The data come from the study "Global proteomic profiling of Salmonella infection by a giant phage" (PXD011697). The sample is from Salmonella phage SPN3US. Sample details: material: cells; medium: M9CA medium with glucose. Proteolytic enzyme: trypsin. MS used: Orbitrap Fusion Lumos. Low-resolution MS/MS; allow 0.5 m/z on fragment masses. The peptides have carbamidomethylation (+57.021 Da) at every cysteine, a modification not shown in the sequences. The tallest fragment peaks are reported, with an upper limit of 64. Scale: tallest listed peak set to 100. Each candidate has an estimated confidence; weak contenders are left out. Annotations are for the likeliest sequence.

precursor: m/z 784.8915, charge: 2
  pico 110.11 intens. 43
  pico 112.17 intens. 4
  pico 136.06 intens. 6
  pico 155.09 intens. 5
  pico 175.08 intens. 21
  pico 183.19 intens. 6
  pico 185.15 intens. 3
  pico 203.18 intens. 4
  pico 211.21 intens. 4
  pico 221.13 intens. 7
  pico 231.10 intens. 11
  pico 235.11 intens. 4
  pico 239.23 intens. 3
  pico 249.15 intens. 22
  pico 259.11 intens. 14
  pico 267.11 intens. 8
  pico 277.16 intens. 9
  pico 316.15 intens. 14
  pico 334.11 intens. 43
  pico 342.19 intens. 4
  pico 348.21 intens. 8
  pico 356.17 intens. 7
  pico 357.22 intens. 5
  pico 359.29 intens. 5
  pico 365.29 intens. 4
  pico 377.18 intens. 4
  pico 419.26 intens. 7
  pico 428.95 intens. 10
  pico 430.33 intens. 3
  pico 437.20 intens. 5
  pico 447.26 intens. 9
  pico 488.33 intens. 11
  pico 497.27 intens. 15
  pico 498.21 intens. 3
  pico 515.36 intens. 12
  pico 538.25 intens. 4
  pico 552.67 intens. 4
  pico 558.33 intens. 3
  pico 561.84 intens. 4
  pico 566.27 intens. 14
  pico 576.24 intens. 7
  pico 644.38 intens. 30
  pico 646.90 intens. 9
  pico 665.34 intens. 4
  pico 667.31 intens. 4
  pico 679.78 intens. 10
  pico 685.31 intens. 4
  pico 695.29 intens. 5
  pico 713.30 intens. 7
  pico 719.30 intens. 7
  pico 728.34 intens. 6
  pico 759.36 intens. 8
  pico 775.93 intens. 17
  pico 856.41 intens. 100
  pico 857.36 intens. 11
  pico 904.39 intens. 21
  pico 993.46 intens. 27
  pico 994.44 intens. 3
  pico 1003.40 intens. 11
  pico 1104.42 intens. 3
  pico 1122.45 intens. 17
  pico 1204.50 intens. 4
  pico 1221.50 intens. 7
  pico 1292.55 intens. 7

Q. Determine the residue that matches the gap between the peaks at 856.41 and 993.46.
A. Delta = 137.05; match: histidine (H) (residue mass 137.06).

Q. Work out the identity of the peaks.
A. 175.08 [y1], 359.29 [y3], 515.36 [y5], 644.38 [y6], 759.36 [y7], 856.41 [y8], 428.95 [y8^2], 993.46 [y9], 1122.45 [y10], 561.84 [y10^2], 1292.55 [y12], 646.90 [y12^2], 728.34 [y13^2], 277.16 [b2], 334.11 [b3], 447.26 [b4], 576.24 [b5], 713.30 [b6], 342.19 [y3-17], 488.33 [y9-18^2], 259.11 [b2-18], 316.15 [b3-18], 558.33 [b5-18], 695.29 [b6-18], 249.15 [a2], 419.26 [a4], 685.31 [a6], 497.27 [y5-18 or y9^2], 775.93 [prec-18^2], 110.11 [Imm-H], 136.06 [Imm-Y], 857.36 [y8 iso1], 994.44 [y9 iso1]

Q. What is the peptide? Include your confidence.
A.
  [Acetyl]-AYGIEHPDEGVALR | 85%
  other | 15%